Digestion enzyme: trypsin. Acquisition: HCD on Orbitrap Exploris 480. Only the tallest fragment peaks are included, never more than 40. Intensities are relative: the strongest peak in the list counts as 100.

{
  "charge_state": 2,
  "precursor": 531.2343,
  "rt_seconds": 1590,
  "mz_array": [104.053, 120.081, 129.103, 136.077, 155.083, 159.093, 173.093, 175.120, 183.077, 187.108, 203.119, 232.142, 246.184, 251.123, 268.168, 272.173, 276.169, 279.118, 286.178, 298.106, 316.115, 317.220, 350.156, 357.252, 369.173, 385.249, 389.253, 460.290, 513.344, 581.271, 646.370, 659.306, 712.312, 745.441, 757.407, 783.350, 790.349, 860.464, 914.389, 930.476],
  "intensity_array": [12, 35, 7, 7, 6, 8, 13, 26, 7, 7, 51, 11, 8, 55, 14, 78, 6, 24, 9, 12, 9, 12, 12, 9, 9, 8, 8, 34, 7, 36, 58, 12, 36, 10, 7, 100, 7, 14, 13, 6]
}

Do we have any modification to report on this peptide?
No, nothing to report.

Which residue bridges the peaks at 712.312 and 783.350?
The spacing of 71.038 matches alanine (A), whose residue mass is 71.037.

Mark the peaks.
104.053: imm M, 120.081: imm F, 175.120: y1, 251.123: a2, 279.118: b2, 350.156: b3, 581.271: y5, 712.312: y6, 783.350: y7, 914.389: y8

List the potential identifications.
{"FMAMGSFDR": "very high, 99%"}
Another precursor seems to contribute: EADVWAITR (2+, m/z 530.78): 276.169: y2, 316.115: b3, 389.253: y3, 460.290: y4, 646.370: y5, 745.441: y6, 860.464: y7